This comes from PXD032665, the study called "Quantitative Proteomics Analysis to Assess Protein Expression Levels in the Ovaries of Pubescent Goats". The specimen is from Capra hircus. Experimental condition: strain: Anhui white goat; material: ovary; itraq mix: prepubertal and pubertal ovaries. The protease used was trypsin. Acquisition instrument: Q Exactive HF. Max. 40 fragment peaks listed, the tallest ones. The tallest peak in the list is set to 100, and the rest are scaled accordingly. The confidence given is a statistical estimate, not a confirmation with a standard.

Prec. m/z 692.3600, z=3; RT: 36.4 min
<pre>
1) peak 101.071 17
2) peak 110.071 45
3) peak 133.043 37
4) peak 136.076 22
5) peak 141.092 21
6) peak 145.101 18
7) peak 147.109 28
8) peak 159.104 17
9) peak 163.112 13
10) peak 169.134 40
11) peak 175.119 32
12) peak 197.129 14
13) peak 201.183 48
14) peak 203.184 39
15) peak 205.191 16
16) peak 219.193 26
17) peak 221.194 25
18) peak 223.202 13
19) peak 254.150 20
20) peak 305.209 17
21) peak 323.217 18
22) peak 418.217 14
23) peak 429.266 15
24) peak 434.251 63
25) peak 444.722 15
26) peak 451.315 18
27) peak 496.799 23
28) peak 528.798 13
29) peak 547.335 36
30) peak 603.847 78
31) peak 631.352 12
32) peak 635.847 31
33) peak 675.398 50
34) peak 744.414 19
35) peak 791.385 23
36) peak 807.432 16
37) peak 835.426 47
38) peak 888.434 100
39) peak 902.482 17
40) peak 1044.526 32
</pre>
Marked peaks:
Q immonium 101.071
C(cam) immonium 133.043
y1 175.119
int PVG 254.150
b1 434.251
y7^2+ 444.722
b2 547.335
y5 631.352
b3 675.398
y6 791.385
a4 807.432
b4 835.426
y7 888.434
y9 1044.526
Peptide: [iTRAQ8plex]-ELQC[Carbamidomethyl]PVGVPC[Carbamidomethyl]QQTVR
How sure: 99%
Alternative assignments: none found
Modified residues: an iTRAQ 8-plex tag on the N-terminus, carbamidomethylation on C4 and carbamidomethylation on C10
Monoisotopic mass: 2074.0606 Da
Mass error: -1.2 ppm
Share of listed intensity explained: 43%
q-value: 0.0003
Precursor neutral mass: 2074.058 Da
Order taken from the database: P5-V6, G7-V8, Q11-V14